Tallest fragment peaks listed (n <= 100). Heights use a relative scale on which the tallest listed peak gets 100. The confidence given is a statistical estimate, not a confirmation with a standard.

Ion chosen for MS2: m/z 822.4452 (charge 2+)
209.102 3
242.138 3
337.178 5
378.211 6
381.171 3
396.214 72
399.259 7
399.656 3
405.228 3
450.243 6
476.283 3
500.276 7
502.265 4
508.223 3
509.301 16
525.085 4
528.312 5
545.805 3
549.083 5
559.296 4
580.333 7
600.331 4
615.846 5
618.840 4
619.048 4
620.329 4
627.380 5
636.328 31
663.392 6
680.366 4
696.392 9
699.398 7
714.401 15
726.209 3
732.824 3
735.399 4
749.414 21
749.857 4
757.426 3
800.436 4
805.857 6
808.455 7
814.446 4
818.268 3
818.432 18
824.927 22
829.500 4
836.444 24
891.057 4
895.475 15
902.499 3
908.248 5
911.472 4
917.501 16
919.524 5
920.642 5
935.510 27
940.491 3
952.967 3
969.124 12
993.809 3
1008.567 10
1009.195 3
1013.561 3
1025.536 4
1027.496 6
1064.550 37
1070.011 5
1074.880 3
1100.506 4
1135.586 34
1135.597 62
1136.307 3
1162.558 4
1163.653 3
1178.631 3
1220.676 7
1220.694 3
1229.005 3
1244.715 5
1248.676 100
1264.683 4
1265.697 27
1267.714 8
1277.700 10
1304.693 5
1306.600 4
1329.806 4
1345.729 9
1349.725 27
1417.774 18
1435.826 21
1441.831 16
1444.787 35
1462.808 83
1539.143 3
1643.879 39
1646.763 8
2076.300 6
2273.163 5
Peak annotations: [(396.21, "y2"), (509.30, "y3"), (580.33, "y4"), (808.46, "y6"), (895.48, "y7"), (1008.57, "y8"), (209.10, "b2"), (450.24, "b4"), (636.33, "b5"), (749.41, "b6"), (836.44, "b7"), (935.51, "b8"), (1064.55, "b9"), (1135.59, "b10"), (1248.68, "b11"), (1462.81, "b12"), (1417.77, "y11-H2O"), (818.43, "b7-H2O"), (917.50, "b8-H2O"), (559.30, "b10-H2O++"), (615.85, "b11-H2O++"), (1444.79, "b12-H2O"), (1220.68, "a11"), (1643.88, "prec"), (399.26, "ALK[hydroxyisobutyryl] internal")]
Peptide call: AHQLWLSVEALK[hydroxyisobutyryl]Y
Confidence: 90%
Alternatives: none found
Elemental formula: C78H118N18O21
Calculated mass: 1642.8719 Da
Precursor mass error: +2.4 ppm
Bond coverage: 10 of 12
Taxon: Mus musculus
Measured neutral mass: 1642.876 Da

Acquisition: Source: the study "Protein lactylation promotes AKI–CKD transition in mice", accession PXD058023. organism=Mus musculus. The sample: material: kidney. For digestion, trypsin was used. The instrument was timsTOF Pro. Note that fragments of known charge are reported as if singly charged.